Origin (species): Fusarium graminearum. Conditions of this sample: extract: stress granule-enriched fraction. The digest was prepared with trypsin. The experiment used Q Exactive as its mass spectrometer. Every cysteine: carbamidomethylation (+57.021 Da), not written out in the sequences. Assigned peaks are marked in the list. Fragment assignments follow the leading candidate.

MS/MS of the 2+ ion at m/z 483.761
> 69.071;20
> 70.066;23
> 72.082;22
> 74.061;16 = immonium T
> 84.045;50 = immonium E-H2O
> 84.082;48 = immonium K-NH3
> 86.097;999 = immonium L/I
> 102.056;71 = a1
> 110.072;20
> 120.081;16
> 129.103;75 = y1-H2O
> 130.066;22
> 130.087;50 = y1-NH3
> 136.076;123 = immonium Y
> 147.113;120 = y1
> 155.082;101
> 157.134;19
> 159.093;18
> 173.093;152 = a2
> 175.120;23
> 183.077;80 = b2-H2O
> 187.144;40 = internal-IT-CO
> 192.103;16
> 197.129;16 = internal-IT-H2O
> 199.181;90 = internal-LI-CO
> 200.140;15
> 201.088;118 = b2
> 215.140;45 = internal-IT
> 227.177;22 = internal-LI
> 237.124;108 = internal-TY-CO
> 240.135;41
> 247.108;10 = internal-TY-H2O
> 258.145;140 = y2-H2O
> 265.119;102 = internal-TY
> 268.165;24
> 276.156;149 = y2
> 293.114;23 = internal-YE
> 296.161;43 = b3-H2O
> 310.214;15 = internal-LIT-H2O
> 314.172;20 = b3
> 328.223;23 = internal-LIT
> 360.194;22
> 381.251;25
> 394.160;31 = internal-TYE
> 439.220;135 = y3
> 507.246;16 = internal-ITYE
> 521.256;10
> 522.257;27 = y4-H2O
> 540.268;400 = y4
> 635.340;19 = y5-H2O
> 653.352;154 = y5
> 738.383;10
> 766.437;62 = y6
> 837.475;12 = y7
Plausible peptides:
#1 EALITYEK	99%
Calculated mass: 965.5070 Da
Bond coverage: 7 of 7
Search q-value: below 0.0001
From protein: Nucleosome assembly protein (FUG_LOCUS421383, A0A4U9F585)
Location: 24-31
Organism: Gibberella zeae
Order not fixed by the main ion series: none